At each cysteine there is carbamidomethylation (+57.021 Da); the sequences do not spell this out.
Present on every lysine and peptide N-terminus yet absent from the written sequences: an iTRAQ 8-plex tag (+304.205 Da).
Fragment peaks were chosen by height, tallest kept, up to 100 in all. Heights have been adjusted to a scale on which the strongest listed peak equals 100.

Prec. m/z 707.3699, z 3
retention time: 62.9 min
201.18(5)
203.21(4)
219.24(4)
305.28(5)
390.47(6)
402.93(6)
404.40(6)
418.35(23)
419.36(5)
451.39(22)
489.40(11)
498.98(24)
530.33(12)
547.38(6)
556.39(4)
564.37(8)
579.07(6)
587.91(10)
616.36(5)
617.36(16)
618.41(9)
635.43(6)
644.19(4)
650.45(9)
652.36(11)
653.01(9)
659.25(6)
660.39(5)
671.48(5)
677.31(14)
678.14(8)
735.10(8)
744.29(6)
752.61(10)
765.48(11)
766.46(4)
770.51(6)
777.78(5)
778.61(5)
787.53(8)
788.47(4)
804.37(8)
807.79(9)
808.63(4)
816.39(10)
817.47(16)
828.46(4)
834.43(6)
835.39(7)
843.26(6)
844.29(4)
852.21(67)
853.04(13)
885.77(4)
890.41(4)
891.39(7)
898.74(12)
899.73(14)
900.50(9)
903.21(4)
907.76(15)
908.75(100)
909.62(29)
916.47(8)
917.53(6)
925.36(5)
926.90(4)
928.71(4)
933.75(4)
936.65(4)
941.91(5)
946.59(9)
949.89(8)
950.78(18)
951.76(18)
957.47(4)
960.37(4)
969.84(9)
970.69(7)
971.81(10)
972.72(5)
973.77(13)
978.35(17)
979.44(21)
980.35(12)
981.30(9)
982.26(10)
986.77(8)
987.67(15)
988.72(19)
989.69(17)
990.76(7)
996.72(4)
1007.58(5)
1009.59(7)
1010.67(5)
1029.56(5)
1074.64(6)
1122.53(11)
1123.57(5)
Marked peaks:
b1: 418.35
b1+i: 419.36
b2: 489.40
y4-17: 530.33
y4: 547.38
y9(2+): 587.91
b3: 617.36
y10(2+): 652.36
y12(2+): 752.61
b11(2+): 787.53
y6: 804.37
y13(2+): 816.39
b5: 817.47
y14(2+): 852.21
b13(2+): 908.75
b6: 946.59
b14(2+): 973.77
b7: 1074.64
Proposed sequence: LAQAEEQLEQESRER (confident)
Chemical formula: C80[13C]7H146N27[15N]O33 | Precursor error: +3.1 ppm | Backbone bonds with an ion: 10 of 14 | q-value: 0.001 | Protein match: Myosin heavy chain 14 (Myh14, A0A8I6A9A3) | Protein positions: 1885-1899 | Residues the ladder does not order: A4-E5, L8-E9, Q10-E11, S12-R13

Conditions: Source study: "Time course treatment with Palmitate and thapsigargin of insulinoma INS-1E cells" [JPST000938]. The sample was prepared from Rattus rattus. The sample: material: INS-1E insulinoma cells; strain: INS-1E. Proteolytic enzyme: trypsin. Recorded with CID fragmentation (instrument: LTQ Orbitrap Velos). MS2 resolution: low (0.5 m/z tolerance).